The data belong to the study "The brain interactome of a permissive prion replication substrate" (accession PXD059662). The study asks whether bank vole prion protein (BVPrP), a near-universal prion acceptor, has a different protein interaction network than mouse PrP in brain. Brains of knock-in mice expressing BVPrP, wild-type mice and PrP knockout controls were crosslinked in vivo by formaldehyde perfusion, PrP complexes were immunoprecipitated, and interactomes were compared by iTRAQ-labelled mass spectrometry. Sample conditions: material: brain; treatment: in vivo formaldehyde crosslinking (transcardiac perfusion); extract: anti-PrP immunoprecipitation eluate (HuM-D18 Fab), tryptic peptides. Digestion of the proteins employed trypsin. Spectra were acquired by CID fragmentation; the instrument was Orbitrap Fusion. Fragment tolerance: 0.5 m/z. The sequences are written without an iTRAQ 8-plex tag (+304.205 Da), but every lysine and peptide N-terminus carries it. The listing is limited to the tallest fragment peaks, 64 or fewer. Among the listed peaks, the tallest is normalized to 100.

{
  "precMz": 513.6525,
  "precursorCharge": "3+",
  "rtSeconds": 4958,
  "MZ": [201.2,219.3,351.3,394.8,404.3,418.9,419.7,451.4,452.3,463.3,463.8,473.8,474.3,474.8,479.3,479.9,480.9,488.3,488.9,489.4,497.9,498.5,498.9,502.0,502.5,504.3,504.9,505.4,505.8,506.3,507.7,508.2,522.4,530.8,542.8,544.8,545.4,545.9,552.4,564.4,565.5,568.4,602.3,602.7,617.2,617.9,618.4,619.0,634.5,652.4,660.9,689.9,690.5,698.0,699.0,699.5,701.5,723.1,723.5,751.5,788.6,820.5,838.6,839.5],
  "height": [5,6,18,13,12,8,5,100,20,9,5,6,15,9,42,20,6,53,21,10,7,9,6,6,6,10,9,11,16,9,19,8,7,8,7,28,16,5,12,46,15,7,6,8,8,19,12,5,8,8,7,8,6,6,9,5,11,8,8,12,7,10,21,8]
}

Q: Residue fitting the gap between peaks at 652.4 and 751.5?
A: For a gap of 99.1, the match is valine (V), with residue mass 99.1.

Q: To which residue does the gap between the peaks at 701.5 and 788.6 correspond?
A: Measured gap 87.1 versus residue mass 87.0: a match to serine (S).

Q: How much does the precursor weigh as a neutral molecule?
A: The m/z less the proton mass (1.00728), all multiplied by 3, is 1537.936 Da.

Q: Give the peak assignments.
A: 451.4 = y1; 564.4 = y2; 701.5 = y3; 351.3 = y3++; 788.6 = y4; 394.8 = y4++; 568.4 = y7++; 404.3 = b1; 652.4 = b3; 751.5 = b4; 838.6 = b5; 488.3 = b6++; 544.8 = b7++; 634.5 = b3-H2O; 820.5 = b5-H2O; 479.3 = b6-H2O++; 507.7 = precursor-H2O+++; 452.3 = y1 iso1; 565.5 = y2 iso1; 839.5 = b5 iso1

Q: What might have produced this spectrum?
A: VFTVSHIK [confident, 99%]